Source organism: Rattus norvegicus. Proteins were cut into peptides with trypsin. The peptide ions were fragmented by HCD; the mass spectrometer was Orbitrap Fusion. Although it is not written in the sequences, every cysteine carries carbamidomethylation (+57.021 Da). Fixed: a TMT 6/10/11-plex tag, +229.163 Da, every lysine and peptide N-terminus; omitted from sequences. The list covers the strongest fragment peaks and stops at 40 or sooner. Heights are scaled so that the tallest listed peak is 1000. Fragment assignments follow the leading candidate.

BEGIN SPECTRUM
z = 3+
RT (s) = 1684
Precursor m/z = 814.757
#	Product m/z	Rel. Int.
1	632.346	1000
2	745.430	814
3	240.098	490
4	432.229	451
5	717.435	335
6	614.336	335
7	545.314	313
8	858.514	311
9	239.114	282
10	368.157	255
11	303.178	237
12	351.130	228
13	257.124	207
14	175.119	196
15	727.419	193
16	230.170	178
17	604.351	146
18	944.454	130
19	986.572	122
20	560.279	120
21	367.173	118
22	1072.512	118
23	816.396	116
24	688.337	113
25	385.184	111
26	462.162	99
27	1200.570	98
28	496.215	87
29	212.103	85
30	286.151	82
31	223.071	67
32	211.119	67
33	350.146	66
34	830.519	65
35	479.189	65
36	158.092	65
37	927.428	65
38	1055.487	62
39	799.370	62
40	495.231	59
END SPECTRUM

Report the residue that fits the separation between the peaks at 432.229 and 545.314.
A difference of 113.085 is observed; it matches leucine or isoleucine (L/I), residue mass 113.084.

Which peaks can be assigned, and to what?
- y1-NH3, 158.092
- y1, 175.119
- intact tag, 230.170
- internal-QQ, 257.124
- y2-NH3, 286.151
- y2, 303.178
- internal-QQQ, 385.184
- b2, 432.229
- b3, 545.314
- y4, 560.279
- a4, 604.351
- b4-H2O, 614.336
- b4, 632.346
- y5, 688.337
- a5, 717.435
- b5-H2O, 727.419
- b5, 745.430
- y6-NH3, 799.370
- y6, 816.396
- a6, 830.519
- b6, 858.514
- y7-NH3, 927.428
- y7, 944.454
- b7, 986.572
- y8-NH3, 1055.487
- y8, 1072.512
- y9, 1200.570

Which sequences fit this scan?
SDLSLIQQQQQQQQQEQR
Confidence: 0.99
Next best: none in contention

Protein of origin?
Family with sequence similarity 171, member B (Fam171b, D3ZTG3), residues 37 to 54.

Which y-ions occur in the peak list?
y1, y2, y4, y5, y6, y7, y8 and y9.

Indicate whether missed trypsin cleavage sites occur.
None were missed.

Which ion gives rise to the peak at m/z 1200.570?
Ion: y9. m/z: 1200.570. Corresponds to the last 9 residues (QQQQQQEQR), charge 1+.